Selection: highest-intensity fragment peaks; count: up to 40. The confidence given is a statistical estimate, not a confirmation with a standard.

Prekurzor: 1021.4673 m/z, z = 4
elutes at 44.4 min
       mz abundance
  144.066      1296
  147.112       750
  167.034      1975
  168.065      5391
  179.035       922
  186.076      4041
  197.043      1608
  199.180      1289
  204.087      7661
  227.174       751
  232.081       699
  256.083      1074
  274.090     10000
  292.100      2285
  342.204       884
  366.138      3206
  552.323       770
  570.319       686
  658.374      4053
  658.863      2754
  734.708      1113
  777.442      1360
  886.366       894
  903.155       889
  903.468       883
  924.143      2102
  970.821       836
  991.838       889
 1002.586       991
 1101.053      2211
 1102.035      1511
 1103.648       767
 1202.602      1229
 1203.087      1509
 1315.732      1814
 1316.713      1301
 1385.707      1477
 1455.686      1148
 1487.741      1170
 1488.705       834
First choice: no confident match
Observed mass: 4081.840 Da

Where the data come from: This sample is of Homo sapiens origin. Sample details: material: seminal plasma; clinical group: healthy normozoospermic fertile. The proteins underwent trypsin digestion. The measurements were made on Q Exactive HF.